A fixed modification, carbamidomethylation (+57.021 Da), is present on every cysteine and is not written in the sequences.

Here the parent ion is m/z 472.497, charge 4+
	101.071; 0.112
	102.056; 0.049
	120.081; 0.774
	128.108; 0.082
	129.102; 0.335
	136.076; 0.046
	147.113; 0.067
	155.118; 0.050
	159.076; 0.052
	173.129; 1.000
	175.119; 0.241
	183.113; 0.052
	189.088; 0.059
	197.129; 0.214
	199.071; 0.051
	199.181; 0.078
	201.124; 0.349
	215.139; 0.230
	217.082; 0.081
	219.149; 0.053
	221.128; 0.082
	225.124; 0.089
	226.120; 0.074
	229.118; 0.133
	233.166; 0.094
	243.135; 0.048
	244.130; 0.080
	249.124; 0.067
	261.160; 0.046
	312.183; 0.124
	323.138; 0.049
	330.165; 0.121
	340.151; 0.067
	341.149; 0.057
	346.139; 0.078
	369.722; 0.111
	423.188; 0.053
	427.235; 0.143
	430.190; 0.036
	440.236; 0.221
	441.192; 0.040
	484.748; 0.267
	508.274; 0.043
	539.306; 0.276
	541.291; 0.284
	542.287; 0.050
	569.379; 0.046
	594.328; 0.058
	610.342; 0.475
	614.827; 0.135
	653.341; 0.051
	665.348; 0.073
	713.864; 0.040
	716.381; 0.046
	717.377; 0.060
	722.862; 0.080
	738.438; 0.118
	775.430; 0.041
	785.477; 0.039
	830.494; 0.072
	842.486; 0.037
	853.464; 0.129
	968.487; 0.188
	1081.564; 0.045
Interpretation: TVELDTFLDDKAVQHR
Confidence in the match: very high
Modified residues: none; Matched intensity: 76%; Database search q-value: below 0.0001; Precursor neutral mass: 1885.959 Da; Order not shown by the fragments: T1-V2, Q14-H15
Peaks accounted for:
	101.071; 0.112 = Imm-Q
	102.056; 0.049 = Imm-E
	120.081; 0.774 = Imm-F
	128.108; 0.082 = none
	129.102; 0.335 = none
	136.076; 0.046 = none
	147.113; 0.067 = none
	155.118; 0.050 = none
	159.076; 0.052 = none
	173.129; 1.000 = a2
	175.119; 0.241 = y1
	183.113; 0.052 = b2-18
	189.088; 0.059 = internal DT-28
	197.129; 0.214 = none
	199.071; 0.051 = internal DT-18
	199.181; 0.078 = none
	201.124; 0.349 = b2
	215.139; 0.230 = internal EL-28
	217.082; 0.081 = internal DT
	219.149; 0.053 = none
	221.128; 0.082 = internal TF-28
	225.124; 0.089 = internal EL-18
	226.120; 0.074 = none
	229.118; 0.133 = internal VE
	233.166; 0.094 = internal FL-28
	243.135; 0.048 = internal EL
	244.130; 0.080 = internal DK
	249.124; 0.067 = internal TF
	261.160; 0.046 = internal FL
	312.183; 0.124 = none
	323.138; 0.049 = none
	330.165; 0.121 = b3
	340.151; 0.067 = none
	341.149; 0.057 = none
	346.139; 0.078 = none
	369.722; 0.111 = y6^2
	423.188; 0.053 = none
	427.235; 0.143 = y7^2
	430.190; 0.036 = internal DDKA
	440.236; 0.221 = y3
	441.192; 0.040 = none
	484.748; 0.267 = y8^2
	508.274; 0.043 = none
	539.306; 0.276 = y4
	541.291; 0.284 = y9^2
	542.287; 0.050 = none
	569.379; 0.046 = none
	594.328; 0.058 = none
	610.342; 0.475 = y5
	614.827; 0.135 = y10^2
	653.341; 0.051 = none
	665.348; 0.073 = y11^2
	713.864; 0.040 = y12-18^2
	716.381; 0.046 = none
	717.377; 0.060 = none
	722.862; 0.080 = y12^2
	738.438; 0.118 = y6
	775.430; 0.041 = none
	785.477; 0.039 = none
	830.494; 0.072 = none
	842.486; 0.037 = none
	853.464; 0.129 = y7
	968.487; 0.188 = y8
	1081.564; 0.045 = y9

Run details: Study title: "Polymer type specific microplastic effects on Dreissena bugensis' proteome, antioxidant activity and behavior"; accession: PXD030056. Sample organism: Dreissena rostriformis bugensis. Digestion: trypsin. Analysis was carried out on Q Exactive HF-X.